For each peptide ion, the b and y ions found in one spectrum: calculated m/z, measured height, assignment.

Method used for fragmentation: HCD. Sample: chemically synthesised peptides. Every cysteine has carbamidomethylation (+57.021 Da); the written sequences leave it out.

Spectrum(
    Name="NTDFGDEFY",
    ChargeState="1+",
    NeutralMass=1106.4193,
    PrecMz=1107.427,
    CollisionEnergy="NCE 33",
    ms2={182.081: (12, "y1"), 216.098: (100, "b2"), 329.150: (14, "y2"), 331.125: (56, "b3"), 478.193: (8, "b4"), 535.215: (7, "b5"), 650.242: (5, "b6"), 779.284: (5, "b7")}
)

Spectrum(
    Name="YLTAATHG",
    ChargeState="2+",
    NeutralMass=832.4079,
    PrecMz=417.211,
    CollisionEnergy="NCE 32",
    ms2={213.098: (100, "y2"), 277.155: (17, "b2"), 314.146: (38, "y3"), 378.202: (2, "b3"), 385.183: (23, "y4"), 456.220: (21, "y5"), 557.268: (71, "y6"), 670.352: (11, "y7")}
)

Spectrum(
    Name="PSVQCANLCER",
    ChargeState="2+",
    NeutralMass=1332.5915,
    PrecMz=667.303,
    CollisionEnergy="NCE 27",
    ms2={175.119: (11, "y1"), 185.092: (34, "b2"), 284.160: (25, "b3"), 304.162: (5, "y2"), 412.219: (28, "b4"), 464.192: (21, "y3"), 525.726: (11, "y8++"), 572.250: (13, "b5"), 575.261: (7, "y9++"), 577.276: (14, "y4"), 618.777: (4, "y10++"), 643.287: (4, "b6"), 691.319: (26, "y5"), 762.356: (48, "y6"), 870.414: (4, "b8"), 922.387: (100, "y7"), 1050.446: (89, "y8"), 1149.514: (32, "y9"), 1159.487: (4, "b10"), 1236.546: (48, "y10")}
)

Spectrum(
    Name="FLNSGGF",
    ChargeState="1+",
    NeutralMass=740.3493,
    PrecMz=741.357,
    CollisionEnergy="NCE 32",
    ms2={166.086: (32, "y1"), 223.108: (30, "y2"), 261.160: (100, "b2"), 280.129: (14, "y3"), 367.161: (25, "y4"), 375.203: (45, "b3"), 462.235: (16, "b4"), 481.204: (18, "y5"), 576.278: (13, "b6")}
)

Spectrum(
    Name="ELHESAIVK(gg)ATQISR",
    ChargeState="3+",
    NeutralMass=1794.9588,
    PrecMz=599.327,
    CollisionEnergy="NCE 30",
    ms2={175.119: (16, "y1"), 262.151: (15, "y2"), 375.235: (20, "y3"), 380.193: (15, "b3"), 459.262: (35, "y7++"), 503.294: (21, "y4"), 508.796: (17, "y8++"), 509.235: (7, "b4"), 561.301: (14, "b9++"), 604.341: (67, "y5"), 667.305: (44, "b6"), 675.378: (100, "y6"), 711.373: (5, "b12++"), 780.389: (59, "b7"), 879.457: (38, "b8"), 917.516: (28, "y7"), 1016.585: (10, "y8")}
)

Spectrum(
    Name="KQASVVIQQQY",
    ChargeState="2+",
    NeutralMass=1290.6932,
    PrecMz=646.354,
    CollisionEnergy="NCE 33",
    ms2={182.081: (31, "y1"), 257.161: (8, "b2"), 307.187: (3, "b6++"), 310.140: (18, "y2"), 328.198: (10, "b3"), 363.729: (8, "b7++"), 415.230: (5, "b4"), 427.758: (3, "b8++"), 438.198: (5, "y3"), 491.788: (4, "b9++"), 514.298: (34, "b5"), 555.817: (2, "b10++"), 566.257: (3, "y4"), 613.367: (100, "b6"), 726.451: (63, "b7"), 854.509: (31, "b8"), 982.568: (18, "b9"), 1110.627: (3, "b10")}
)

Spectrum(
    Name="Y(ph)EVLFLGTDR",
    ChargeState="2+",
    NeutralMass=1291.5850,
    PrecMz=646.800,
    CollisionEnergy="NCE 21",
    ms2={175.119: (3, "y1"), 290.146: (6, "y2"), 373.080: (59, "b2"), 391.194: (7, "y3"), 448.215: (76, "y4"), 460.764: (3, "y8++"), 472.148: (72, "b3"), 525.285: (1, "y9++"), 561.299: (67, "y5"), 585.232: (43, "b4"), 708.367: (100, "y6"), 732.300: (31, "b5"), 821.452: (69, "y7"), 845.384: (29, "b6"), 902.406: (3, "b7"), 920.520: (28, "y8")}
)

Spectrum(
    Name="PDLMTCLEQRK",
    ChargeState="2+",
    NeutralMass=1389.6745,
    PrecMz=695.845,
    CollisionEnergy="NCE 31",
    ms2={147.113: (6, "y1"), 213.087: (91, "b2"), 303.214: (8, "y2"), 326.171: (89, "b3"), 431.272: (23, "y3"), 457.212: (13, "b4"), 467.742: (10, "y7++"), 533.263: (11, "y8++"), 558.259: (7, "b5"), 560.315: (16, "y4"), 589.805: (48, "y9++"), 622.792: (7, "b10++"), 647.318: (20, "y10++"), 673.399: (17, "y5"), 718.290: (1, "b6"), 833.430: (49, "y6"), 934.477: (100, "y7"), 1065.518: (59, "y8"), 1088.475: (2, "b9"), 1178.602: (29, "y9"), 1293.629: (21, "y10")}
)

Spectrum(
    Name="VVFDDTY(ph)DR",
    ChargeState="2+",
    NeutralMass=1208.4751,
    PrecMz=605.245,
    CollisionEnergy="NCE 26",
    ms2={175.119: (7, "y1"), 199.144: (42, "b2"), 346.213: (3, "b3"), 461.239: (2, "b4"), 506.176: (36, "y7++"), 533.176: (4, "y3"), 555.711: (7, "y8++"), 634.223: (8, "y4"), 749.250: (20, "y5"), 864.277: (31, "y6"), 1011.346: (100, "y7"), 1110.414: (6, "y8")}
)